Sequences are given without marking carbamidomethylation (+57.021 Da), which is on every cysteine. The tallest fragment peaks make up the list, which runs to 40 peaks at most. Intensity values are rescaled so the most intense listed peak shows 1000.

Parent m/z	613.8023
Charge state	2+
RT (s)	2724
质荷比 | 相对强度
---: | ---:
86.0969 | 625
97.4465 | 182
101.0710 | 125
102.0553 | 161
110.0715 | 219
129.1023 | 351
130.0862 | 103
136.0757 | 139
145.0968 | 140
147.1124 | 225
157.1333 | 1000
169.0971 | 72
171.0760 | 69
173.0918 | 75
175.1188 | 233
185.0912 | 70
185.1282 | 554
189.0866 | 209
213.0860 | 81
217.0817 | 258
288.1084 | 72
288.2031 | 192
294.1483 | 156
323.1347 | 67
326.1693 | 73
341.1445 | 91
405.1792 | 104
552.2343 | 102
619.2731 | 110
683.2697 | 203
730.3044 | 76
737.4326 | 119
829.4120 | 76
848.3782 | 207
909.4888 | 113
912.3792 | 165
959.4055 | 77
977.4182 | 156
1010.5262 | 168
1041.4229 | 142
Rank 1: SETGDSSIFRK
Confidence: good, 90%
PTMs: none | Precursor mass error: -3.1 ppm | Backbone bonds with an ion: 4 of 10 | Taxon: Mus musculus | Measured neutral mass: 1225.590 Da
Ions assigned:
L/I immonium	86.0969
E immonium	102.0553
y1-H2O	129.1023
y1-NH3	130.0862
y1	147.1124
a2	189.0866
b2	217.0817
y6	737.4326
y8	909.4888
y9	1010.5262
Probable second peptide in the scan: ALETQMEEM[Oxidation]K, charge 2, m/z 613.27; its peaks: b2 185.1282, y2 294.1483, y4 552.2343, y5 683.2697, y7 912.3792, y8 1041.4229

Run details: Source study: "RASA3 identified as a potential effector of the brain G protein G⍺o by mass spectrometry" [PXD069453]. The material is from Mus musculus. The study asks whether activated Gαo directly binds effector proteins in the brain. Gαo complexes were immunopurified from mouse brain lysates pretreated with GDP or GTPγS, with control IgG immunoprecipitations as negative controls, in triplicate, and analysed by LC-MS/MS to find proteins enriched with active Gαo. The protein sample was treated with trypsin for digestion. MS instrument: Q Exactive Plus | fragmentation: HCD.